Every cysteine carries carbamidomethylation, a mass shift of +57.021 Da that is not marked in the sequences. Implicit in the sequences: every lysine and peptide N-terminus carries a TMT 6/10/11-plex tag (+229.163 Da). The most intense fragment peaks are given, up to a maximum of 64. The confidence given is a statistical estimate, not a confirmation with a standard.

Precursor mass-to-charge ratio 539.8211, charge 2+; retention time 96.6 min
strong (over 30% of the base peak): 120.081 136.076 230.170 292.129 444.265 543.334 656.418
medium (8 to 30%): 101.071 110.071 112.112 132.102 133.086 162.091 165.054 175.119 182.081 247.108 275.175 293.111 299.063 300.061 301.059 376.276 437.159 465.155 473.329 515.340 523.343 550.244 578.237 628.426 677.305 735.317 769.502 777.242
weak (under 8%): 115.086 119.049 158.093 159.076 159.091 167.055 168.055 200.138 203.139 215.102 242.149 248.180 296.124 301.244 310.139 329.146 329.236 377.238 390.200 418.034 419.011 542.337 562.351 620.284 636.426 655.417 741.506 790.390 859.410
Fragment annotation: 182.081 -> y1, 310.139 -> y2, 329.236 -> b1, 444.265 -> b2, 543.334 -> b3, 656.418 -> b4, 769.502 -> b5, 292.129 -> y2-H2O, 293.111 -> y2-NH3, 301.244 -> a1, 515.340 -> a3, 628.426 -> a4, 741.506 -> a5, 101.071 -> imm Q, 136.076 -> imm Y, 230.170 -> whole tag
Interpretation: VDVLIQY - 99%
Chemical formula: C48[13C]4H84N9[15N]O14 | Precursor mass error: +0.3 ppm | Cleavages seen: 6 of 6 | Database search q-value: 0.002 | Protein match: Apolipoprotein B (APOB, E1BNR0) | Taxon: Bos taurus | Measured neutral mass: 1077.628 Da | Peptide ends: one end was not made by the enzyme

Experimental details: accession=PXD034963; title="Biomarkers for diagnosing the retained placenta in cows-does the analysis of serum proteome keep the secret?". The sample was taken from Bos taurus. The study asked whether the serum proteome of dairy cows reveals biomarkers of retained placenta. Serum collected 12-24 h after calving from 9 cows with retained placenta and 6 with physiologic puerperium was compared by TMT-labelled LC-MS/MS, with each run holding five samples plus a pooled internal standard. Conditions of this sample: material: serum; time: 12-24 h after calving; mixed groups: retained placenta and physiologic puerperium samples plus pooled internal standard. Proteolysis: trypsin. Instrument: Q Exactive.